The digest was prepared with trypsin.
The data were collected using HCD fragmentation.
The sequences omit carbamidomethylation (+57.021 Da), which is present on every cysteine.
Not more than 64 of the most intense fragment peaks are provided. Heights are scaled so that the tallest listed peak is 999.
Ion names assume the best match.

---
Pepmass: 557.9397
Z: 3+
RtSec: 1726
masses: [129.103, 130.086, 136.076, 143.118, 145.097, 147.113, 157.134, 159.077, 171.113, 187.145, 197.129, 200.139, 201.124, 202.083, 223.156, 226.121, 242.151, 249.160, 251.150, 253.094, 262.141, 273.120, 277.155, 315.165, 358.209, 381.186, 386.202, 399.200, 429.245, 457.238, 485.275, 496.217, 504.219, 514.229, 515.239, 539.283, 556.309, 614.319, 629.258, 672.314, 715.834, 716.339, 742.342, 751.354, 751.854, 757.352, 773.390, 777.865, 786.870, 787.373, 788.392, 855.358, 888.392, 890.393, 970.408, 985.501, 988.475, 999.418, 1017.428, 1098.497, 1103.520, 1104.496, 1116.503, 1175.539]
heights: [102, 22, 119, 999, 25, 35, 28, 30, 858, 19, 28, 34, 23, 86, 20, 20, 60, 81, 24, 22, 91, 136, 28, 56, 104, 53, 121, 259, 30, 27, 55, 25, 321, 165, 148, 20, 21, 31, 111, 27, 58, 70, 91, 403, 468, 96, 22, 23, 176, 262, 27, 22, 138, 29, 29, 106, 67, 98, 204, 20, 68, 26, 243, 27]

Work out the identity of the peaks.
  147.113 y1
  262.141 y2
  399.200 y3
  514.229 y4
  629.258 y5
  757.352 y6
  888.392 y7
  1017.428 y8
  1116.503 y9
  672.314 y11^2
  715.834 y12^2
  751.354 y13^2
  786.870 y14^2
  171.113 b2
  242.151 b3
  556.309 b6
  129.103 y1-18
  130.086 y1-17
  381.186 y3-18
  496.217 y4-18
  999.418 y8-18
  1098.497 y9-18
  742.342 y13-18^2
  777.865 y14-18^2
  539.283 b6-17
  143.118 a2
  159.077 internal AS
  202.083 internal SN
  253.094 internal DH
  273.120 internal ASN
  315.165 internal SNI
  386.202 internal ASNI
  716.339 y12^2 13C
  751.854 y13^2 13C
  787.373 y14^2 13C

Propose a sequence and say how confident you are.
VAASNIVQ(deam)MKDDHDK (0.99)

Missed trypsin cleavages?
1 left uncut: after K10.

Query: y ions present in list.
y1, y2, y3, y4, y5, y6, y7, y8, y9, y11, y12, y13 and y14.